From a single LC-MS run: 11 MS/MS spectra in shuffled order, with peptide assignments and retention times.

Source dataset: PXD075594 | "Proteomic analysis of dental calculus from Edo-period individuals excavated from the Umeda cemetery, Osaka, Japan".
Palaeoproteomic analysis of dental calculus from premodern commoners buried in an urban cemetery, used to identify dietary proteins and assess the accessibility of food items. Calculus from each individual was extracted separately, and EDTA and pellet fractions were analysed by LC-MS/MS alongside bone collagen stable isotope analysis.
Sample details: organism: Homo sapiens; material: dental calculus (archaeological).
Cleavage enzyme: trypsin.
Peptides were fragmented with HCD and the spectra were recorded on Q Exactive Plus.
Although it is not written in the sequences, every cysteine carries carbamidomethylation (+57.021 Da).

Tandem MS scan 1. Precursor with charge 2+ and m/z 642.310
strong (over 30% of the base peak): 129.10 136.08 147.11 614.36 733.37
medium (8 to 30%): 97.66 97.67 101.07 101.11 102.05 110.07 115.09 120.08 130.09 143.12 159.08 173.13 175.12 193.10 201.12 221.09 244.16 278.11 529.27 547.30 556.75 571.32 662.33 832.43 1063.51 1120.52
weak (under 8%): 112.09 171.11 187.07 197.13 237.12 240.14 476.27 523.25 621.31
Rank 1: YGGSSVADAESIK - confident, 99%
Fragment matches: 101.11 [K immonium] | 102.05 [E immonium] | 129.10 [y1-H2O] | 130.09 [y1-NH3] | 136.08 [Y immonium] | 143.12 [int VA-CO] | 147.11 [y1] | 159.08 [int AD-CO] | 171.11 [int VA] | 173.13 [int SI-CO] | 187.07 [int AD] | 193.10 [a2] | 201.12 [int SI] | 221.09 [b2] | 278.11 [b3] | 476.27 [y4] | 547.30 [y5] | 662.33 [y6] | 733.37 [y7] | 832.43 [y8] | 1063.51 [y11] | 1120.52 [y12]
Recorded at 37.6 min

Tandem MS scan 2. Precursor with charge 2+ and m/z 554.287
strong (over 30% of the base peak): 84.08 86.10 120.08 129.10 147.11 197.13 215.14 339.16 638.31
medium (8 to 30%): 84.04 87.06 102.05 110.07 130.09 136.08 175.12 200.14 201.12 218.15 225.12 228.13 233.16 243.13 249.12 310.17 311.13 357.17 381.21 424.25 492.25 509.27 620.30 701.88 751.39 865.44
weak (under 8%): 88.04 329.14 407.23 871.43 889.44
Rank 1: ELNIEQAYK - confident, 99%
Fragment matches: 84.04 [E-H2O immonium] | 84.08 [K-NH3 immonium] | 86.10 [L/I immonium] | 87.06 [N immonium] | 102.05 [a1] | 129.10 [y1-H2O] | 130.09 [y1-NH3] | 136.08 [Y immonium] | 147.11 [y1] | 200.14 [int LN-CO] | 215.14 [a2] | 225.12 [b2-H2O] | 228.13 [int LN] | 243.13 [b2] | 310.17 [y2] | 311.13 [int EQA-H2O] | 329.14 [int EQA] | 339.16 [b3-H2O] | 357.17 [b3] | 381.21 [y3] | 492.25 [y4-NH3] | 509.27 [y4] | 620.30 [y5-H2O] | 638.31 [y5] | 751.39 [y6] | 865.44 [y7]
Recorded at 56.9 min

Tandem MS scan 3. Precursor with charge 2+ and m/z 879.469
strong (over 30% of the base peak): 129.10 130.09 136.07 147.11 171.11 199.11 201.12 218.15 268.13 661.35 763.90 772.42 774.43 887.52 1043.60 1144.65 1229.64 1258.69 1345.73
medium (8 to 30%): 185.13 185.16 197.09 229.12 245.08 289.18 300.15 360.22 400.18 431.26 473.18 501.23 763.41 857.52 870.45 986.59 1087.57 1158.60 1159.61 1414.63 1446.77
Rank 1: [Acetyl]-TAPTSNTGVILTEAAAAK - confident, 99%
Fragment matches: 129.10 [y1-H2O] | 130.09 [y1-NH3] | 147.11 [y1] | 171.11 [int PT-CO] | 197.09 [b2-H2O] | 199.11 [int PT] | 201.12 [y2-NH3] | 218.15 [y2] | 289.18 [y3] | 360.22 [y4] | 400.18 [int PTSN] | 431.26 [y5] | 501.23 [int PTSNT] | 661.35 [y7] | 763.41 [y16-H2O++] | 763.90 [y16-NH3++] | 772.42 [y16++] | 774.43 [y8] | 887.52 [y9] | 986.59 [y10] | 1043.60 [y11] | 1144.65 [y12] | 1258.69 [y13] | 1345.73 [y14] | 1446.77 [y15]
Recorded at 93.8 min

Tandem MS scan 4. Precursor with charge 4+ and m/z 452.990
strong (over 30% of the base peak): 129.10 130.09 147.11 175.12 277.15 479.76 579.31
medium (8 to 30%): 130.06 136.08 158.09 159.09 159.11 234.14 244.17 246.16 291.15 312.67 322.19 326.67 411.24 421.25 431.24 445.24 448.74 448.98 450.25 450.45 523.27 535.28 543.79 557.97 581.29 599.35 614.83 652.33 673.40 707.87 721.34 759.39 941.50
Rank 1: HRTWAAQGRQSVQQR - confident, 99%
Fragment matches: 158.09 [y1-NH3] | 159.09 [W immonium] | 175.12 [y1] | 291.15 [b4++] | 326.67 [b5++] | 431.24 [y3] | 448.74 [precursor-NH3++++] | 448.98 [precursor-NH3++++ iso1] | 479.76 [y8++] | 535.28 [y9-NH3++] | 543.79 [y9++] | 557.97 [y14+++] | 579.31 [y10++] | 581.29 [b4] | 614.83 [y11++] | 652.33 [b5] | 707.87 [y12++] | 941.50 [y8-NH3]
Recorded at 15.9 min

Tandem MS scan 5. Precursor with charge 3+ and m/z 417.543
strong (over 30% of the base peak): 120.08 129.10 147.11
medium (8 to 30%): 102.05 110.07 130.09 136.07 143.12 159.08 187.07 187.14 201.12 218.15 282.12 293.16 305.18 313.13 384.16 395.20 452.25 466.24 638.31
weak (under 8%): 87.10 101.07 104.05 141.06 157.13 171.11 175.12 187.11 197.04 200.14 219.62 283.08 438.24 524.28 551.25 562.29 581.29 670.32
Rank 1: SGHLAFGEFSAK - confident, 99%
Fragment matches: 102.05 [E immonium] | 110.07 [H immonium] | 120.08 [F immonium] | 129.10 [y1-H2O] | 130.09 [y1-NH3] | 141.06 [int SA-H2O] | 147.11 [y1] | 159.08 [int SA] | 187.07 [int GE] | 200.14 [y2-H2O] | 201.12 [y2-NH3] | 218.15 [y2] | 282.12 [b3] | 305.18 [y3] | 395.20 [b4] | 438.24 [a5] | 452.25 [y4] | 466.24 [b5] | 581.29 [y5] | 638.31 [y6] | 670.32 [b7]
Recorded at 62.9 min

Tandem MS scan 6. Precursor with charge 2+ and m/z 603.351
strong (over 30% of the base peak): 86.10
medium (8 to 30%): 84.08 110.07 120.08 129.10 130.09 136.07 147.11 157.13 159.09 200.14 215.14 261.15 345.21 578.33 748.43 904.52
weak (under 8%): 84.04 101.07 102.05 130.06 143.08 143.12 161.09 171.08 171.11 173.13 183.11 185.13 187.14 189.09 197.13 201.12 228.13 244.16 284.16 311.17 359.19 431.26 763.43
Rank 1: STLGVGIFGIGGK - fairly confident, 90%
Fragment matches: 84.08 [K-NH3 immonium] | 86.10 [L/I immonium] | 120.08 [F immonium] | 129.10 [y1-H2O] | 130.09 [y1-NH3] | 143.12 [int LG-CO] | 147.11 [y1] | 161.09 [a2] | 171.08 [b2-H2O] | 171.11 [int LG] | 187.14 [int TL-CO] | 189.09 [b2] | 197.13 [int TL-H2O] | 215.14 [int TL] | 228.13 [int GIG] | 261.15 [y3] | 284.16 [b3-H2O] | 359.19 [b4] | 431.26 [y5] | 578.33 [y6] | 748.43 [y8] | 904.52 [y10]
Recorded at 103.4 min

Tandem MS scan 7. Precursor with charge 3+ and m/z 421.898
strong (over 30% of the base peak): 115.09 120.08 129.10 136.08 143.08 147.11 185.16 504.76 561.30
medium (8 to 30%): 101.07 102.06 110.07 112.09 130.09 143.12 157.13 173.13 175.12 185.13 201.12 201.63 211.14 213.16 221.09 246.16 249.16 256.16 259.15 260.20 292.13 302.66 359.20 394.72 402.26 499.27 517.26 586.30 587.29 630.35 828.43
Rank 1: AALYGALSDRAR - confident, 99%
Fragment matches: 112.09 [R-NH3 immonium] | 115.09 [a2] | 136.08 [Y immonium] | 143.08 [b2] | 157.13 [int AL-CO] | 173.13 [int LS-CO] | 175.12 [y1] | 185.13 [int AL] | 201.12 [int LS] | 201.63 [y3++] | 221.09 [int YG] | 246.16 [y2] | 256.16 [b3] | 259.15 [y4++] | 292.13 [int YGA] | 302.66 [y5++] | 359.20 [y6++] | 394.72 [y7++] | 402.26 [y3] | 499.27 [y4-H2O] | 504.76 [y9++] | 561.30 [y10++] | 586.30 [y5-H2O] | 587.29 [y5-NH3] | 828.43 [y8-NH3]
Recorded at 46.2 min

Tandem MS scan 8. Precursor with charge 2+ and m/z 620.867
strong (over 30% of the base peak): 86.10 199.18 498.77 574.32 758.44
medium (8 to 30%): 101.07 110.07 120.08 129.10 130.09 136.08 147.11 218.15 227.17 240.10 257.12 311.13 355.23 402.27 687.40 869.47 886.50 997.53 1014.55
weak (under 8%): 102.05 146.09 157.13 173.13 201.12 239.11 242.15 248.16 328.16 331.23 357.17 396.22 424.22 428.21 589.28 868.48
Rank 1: LIQQAIGDALAK - confident, 99%
Fragment matches: 86.10 [L/I immonium] | 101.07 [Q immonium] | 129.10 [y1-H2O] | 130.09 [y1-NH3] | 147.11 [y1] | 199.18 [a2] | 201.12 [y2-NH3] | 218.15 [y2] | 227.17 [b2] | 242.15 [int IQ] | 257.12 [int QQ] | 328.16 [int QQA] | 331.23 [y3] | 355.23 [b3] | 357.17 [int AIGD] | 402.27 [y4] | 498.77 [y10-H2O++] | 574.32 [y6] | 687.40 [y7] | 758.44 [y8] | 868.48 [y9-H2O] | 869.47 [y9-NH3] | 886.50 [y9] | 997.53 [y10-NH3] | 1014.55 [y10]
Recorded at 80.3 min

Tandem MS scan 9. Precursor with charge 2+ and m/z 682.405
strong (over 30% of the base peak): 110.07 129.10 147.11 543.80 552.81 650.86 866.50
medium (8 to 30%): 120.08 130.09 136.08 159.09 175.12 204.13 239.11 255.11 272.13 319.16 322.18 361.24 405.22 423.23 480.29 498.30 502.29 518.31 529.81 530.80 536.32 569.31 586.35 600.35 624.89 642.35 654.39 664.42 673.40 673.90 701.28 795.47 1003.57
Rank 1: DRPTVILAHTIK - confident, 99%
Fragment matches: 110.07 [H immonium] | 129.10 [y1-H2O] | 130.09 [y1-NH3] | 147.11 [y1] | 239.11 [int HT] | 255.11 [b2-NH3] | 272.13 [b2] | 322.18 [int LAH] | 361.24 [y3] | 423.23 [int LAHT] | 480.29 [y4-H2O] | 498.30 [y4] | 502.29 [b9++] | 543.80 [b10-H2O++] | 552.81 [b10++] | 600.35 [b11-H2O++] | 624.89 [y11++] | 664.42 [y6-H2O] | 673.40 [precursor-H2O++] | 673.90 [precursor-H2O++ iso1] | 795.47 [b7] | 866.50 [b8] | 1003.57 [b9]
Recorded at 56.0 min

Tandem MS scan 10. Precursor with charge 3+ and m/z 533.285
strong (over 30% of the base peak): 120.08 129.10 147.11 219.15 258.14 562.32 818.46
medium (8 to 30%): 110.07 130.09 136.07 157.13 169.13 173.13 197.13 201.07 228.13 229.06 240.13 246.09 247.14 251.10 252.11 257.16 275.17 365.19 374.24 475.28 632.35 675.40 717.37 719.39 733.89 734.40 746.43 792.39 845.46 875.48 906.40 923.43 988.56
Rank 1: MNLNHLEAISTVQK - confident, 99%
Fragment matches: 110.07 [H immonium] | 129.10 [y1-H2O] | 130.09 [y1-NH3] | 147.11 [y1] | 229.06 [b2-NH3] | 246.09 [b2] | 257.16 [y2-H2O] | 258.14 [y2-NH3] | 275.17 [y2] | 365.19 [int LNH] | 374.24 [y3] | 475.28 [y4] | 562.32 [y5] | 675.40 [y6] | 733.89 [y13++] | 734.40 [y13++ iso1] | 746.43 [y7] | 875.48 [y8] | 923.43 [b8] | 988.56 [y9]
Recorded at 72.5 min

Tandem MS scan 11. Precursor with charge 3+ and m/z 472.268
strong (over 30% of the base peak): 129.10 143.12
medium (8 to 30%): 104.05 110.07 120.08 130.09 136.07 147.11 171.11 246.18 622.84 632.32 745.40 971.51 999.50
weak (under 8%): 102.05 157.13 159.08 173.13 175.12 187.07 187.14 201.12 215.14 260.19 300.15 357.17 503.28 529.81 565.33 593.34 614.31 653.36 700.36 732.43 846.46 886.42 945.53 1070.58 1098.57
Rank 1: GIDALVDRESIVK - confident, 99%
Fragment matches: 102.05 [E immonium] | 129.10 [y1-H2O] | 130.09 [y1-NH3] | 143.12 [a2] | 147.11 [y1] | 159.08 [int DA-CO] | 171.11 [b2] | 173.13 [int SI-CO] | 187.07 [int DA] | 201.12 [int SI] | 215.14 [y4-NH3++] | 246.18 [y2] | 300.15 [int IDA] | 357.17 [b4] | 529.81 [y9++] | 565.33 [y10++] | 622.84 [y11++] | 846.46 [y7] | 945.53 [y8]
Recorded at 79.9 min